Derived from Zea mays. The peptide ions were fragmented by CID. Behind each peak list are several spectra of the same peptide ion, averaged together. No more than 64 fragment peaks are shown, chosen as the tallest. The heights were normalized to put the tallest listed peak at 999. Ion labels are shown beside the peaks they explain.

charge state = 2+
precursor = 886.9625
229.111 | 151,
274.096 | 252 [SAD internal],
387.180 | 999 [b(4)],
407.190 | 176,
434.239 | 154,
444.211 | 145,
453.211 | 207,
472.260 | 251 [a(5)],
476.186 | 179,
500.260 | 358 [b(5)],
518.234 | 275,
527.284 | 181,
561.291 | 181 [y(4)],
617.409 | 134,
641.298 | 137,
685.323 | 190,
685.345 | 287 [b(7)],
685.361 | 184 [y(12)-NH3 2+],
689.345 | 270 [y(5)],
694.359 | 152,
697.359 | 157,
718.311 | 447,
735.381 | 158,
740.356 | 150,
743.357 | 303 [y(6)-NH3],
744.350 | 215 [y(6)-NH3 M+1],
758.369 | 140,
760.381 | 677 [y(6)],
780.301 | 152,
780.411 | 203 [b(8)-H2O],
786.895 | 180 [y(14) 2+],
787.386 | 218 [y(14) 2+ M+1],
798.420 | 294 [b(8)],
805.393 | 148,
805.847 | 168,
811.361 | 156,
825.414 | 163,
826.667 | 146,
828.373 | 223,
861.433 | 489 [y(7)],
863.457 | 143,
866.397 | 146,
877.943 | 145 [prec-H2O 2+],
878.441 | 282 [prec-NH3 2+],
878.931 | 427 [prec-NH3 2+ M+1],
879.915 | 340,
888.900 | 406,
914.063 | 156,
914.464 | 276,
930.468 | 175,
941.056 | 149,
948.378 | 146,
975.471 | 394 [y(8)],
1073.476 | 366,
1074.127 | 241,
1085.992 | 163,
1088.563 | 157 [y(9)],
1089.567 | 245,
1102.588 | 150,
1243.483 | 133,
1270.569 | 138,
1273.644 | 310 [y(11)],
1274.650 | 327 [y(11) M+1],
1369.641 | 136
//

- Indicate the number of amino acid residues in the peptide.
  The peptide has 16 residues.

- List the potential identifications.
  LSADIGQLNTAQDIWK (prob. 99%)